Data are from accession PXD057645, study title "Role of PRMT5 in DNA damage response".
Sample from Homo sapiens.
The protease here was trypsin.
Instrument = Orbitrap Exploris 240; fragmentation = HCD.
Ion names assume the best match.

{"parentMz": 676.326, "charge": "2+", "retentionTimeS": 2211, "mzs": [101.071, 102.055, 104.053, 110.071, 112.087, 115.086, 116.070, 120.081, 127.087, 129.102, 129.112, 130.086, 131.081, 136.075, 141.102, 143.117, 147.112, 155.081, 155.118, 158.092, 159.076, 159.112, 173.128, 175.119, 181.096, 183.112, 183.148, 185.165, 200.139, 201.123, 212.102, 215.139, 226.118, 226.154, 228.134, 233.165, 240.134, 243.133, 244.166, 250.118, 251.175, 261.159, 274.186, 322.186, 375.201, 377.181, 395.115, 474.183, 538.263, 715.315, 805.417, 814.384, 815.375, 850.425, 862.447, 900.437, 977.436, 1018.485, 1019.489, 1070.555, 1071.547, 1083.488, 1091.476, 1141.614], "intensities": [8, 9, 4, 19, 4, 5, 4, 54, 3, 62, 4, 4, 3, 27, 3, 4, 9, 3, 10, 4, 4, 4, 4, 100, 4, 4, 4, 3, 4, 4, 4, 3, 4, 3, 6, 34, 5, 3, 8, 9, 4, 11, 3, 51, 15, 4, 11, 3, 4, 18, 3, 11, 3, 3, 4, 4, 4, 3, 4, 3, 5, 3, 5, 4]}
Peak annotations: 175.12 [y1 +R]; 322.19 [y2 +F]; 715.32 [y5 +KNC[Trioxidation]]; 814.38 [y6 +V]; 977.44 [y7 +Y]; 1091.48 [y8 +N]; 261.16 [b2 +FI]; 375.20 [b3 +N]; 538.26 [b4 +Y]; 158.09 [y1-NH3]; 862.45 [b7-NH3]; 233.17 [a2]; 200.14 [int. IN-CO]; 228.13 [int. IN]; 377.18 [int. NYV]; 112.09 [R-NH3 immonium]; 120.08 [F immonium]; 129.11 [R immonium]; 136.08 [Y immonium]
Suggested sequence: FINYVKNC[Trioxidation]FR (probable, 90%)
Elemental formula: C61H90N16O17S
Calculated monoisotopic mass: 1350.6391 Da
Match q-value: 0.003
Source protein: Nucleophosmin (NPM1, P06748)